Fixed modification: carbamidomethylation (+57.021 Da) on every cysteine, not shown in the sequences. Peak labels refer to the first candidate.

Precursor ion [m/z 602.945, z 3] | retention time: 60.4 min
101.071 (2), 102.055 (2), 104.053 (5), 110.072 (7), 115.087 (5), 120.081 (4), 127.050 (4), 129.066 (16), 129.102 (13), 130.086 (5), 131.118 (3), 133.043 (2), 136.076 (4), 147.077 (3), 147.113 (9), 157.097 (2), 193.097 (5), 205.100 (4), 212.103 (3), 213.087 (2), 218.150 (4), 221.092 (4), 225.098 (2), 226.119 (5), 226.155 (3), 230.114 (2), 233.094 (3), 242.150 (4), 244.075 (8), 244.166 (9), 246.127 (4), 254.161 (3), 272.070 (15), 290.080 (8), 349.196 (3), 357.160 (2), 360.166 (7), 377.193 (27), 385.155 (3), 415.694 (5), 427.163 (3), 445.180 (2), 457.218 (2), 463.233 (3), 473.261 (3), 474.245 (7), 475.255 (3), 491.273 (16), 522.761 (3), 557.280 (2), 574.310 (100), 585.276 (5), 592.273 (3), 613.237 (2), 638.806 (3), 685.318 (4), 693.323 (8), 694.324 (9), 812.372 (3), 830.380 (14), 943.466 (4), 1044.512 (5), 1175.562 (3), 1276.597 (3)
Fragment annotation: {"imm. Q": 101.071, "a1+": 102.055, "imm. M": 104.053, "imm. H": 110.072, "y1-H2O+": 129.102, "y1-NH3+": 130.086, "imm. C(cam)": 133.043, "y1+": 147.113, "y2+": 218.150, "b2-H2O+": 272.070, "b2+": 290.080, "b3-H2O+": 385.155, "y7++": 415.694, "y4+": 463.233, "y9++": 522.761, "y5+": 592.273, "y11++": 638.806, "y6+": 693.323, "y12-NH3++": 694.324, "y7-H2O+": 812.372, "y7+": 830.380, "y8+": 943.466, "y9+": 1044.512, "y10+": 1175.562, "y11+": 1276.597}
What it could be: {"ECIQTMTIHTENMAK": 0.99}
Modifications: only the fixed ones; Chemical formula: C73H123N21O26S3; Cleavages seen: 11 of 14; Protein match: Argininosuccinate lyase (argH, A0ABN0BCI1); Residues: 344-358; Species: Helicobacter cinaedi; Order not shown by the fragments: E1-C2, I3-Q4, N12-M13

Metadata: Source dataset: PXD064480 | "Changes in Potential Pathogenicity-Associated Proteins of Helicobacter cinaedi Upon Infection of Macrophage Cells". The sample analysed here came from Helicobacter cinaedi CCUG 18818 = ATCC BAA-847. Recorded for this sample: strain: ATCC BAA-847. Cleavage enzyme: trypsin. Run on Q Exactive HF.